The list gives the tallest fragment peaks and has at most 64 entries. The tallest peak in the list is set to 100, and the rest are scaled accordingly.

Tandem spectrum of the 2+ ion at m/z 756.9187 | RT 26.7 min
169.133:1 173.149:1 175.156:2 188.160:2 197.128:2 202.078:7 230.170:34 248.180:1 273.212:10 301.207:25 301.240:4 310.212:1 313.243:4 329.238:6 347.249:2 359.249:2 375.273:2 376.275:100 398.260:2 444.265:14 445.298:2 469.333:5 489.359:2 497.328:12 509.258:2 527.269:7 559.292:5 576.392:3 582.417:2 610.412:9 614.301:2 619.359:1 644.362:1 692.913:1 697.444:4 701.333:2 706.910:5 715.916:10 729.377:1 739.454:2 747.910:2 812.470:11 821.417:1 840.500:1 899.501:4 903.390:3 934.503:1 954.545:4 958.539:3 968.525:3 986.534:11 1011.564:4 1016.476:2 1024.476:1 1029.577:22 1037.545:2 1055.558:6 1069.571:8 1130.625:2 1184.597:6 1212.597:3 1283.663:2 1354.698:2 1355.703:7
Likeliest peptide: [TMT6plex]-VN[Deamidated]DNTYSLK[TMT6plex]
Reliability: 99%
Alternative assignments: none found
Explained intensity: 47% | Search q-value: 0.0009 | Measured neutral mass: 1511.823 Da | Order not fixed by the main ion series: none
Peak annotations: {"230.17": "whole tag", "301.24": "a1+", "329.24": "b1+", "359.25": "y1-NH3+", "376.28": "y1+", "444.27": "b2+", "489.36": "y2+", "559.29": "b3+", "576.39": "y3+", "739.45": "y4+", "747.91": "parent-H2O++", "840.50": "y5+", "954.55": "y6+", "1024.48": "b7+", "1069.57": "y7+", "1184.60": "y8+"}

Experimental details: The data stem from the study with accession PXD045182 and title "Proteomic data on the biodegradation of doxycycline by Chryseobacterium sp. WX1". organism=Chryseobacterium sp. P567. Recorded for this sample: strain: WX1; material: cells; time: 24 h; medium: doxycycline degradation medium. Cleavage enzyme: trypsin. Spectra were recorded on Orbitrap Exploris 480 using HCD fragmentation.